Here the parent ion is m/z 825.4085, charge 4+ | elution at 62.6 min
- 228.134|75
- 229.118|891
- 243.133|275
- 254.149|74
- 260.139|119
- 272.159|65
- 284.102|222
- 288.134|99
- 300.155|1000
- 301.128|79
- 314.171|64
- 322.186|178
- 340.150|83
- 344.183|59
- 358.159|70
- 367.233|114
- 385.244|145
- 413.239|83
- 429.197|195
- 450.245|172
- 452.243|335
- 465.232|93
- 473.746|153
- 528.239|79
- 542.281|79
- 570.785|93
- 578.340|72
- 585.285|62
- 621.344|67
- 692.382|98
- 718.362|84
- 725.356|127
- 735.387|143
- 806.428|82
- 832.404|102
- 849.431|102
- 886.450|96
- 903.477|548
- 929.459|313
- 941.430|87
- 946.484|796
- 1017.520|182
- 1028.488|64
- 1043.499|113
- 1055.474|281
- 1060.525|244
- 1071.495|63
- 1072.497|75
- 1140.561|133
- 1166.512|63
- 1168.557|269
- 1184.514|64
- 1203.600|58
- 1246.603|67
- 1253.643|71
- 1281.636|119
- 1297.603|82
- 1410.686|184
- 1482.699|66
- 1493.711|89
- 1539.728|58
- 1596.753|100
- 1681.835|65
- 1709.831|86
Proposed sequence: LDALEPDNRIESEGGLIETWNPNNK[Carbamyl]QFR [good, 90%]
Modifications: carbamylation on K25
Theoretical neutral mass: 3297.6014 Da
Precursor mass error: +1.0 ppm
Explained intensity: 65%
Cleavages seen: 16 of 27
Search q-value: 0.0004
Order not shown by the fragments: L1-D2, P6-E13, I17-T19, F27-R28
Fragment ions: 228.134 int. GGL, 229.118 b(2), 243.133 int. LE, 260.139 int. TW-CO, 272.159 a(3), 288.134 int. TW, 300.155 b(3), 301.128 int. WN, 314.171 int. ALE, 322.186 y(2), 344.183 int. IET, 385.244 a(4), 413.239 b(4), 429.197 int. DALE, 450.245 y(3), 465.232 y(7)-NH3²⁺, 473.746 y(7)²⁺, 542.281 b(5), 621.344 y(4), 718.362 y(5)-NH3, 725.356 int. PDNRIE, 735.387 y(5), 832.404 y(6)-NH3, 849.431 y(6), 929.459 y(7)-NH3, 946.484 y(7), 1043.499 y(8)-NH3, 1060.525 y(8), 1168.557 b(21)-NH3²⁺, 1246.603 y(9), 1482.699 b(13), 1539.728 b(14), 1596.753 b(15), 1681.835 a(16), 1709.831 b(16)

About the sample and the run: Peptides were produced with trypsin as the protease. These are HCD spectra.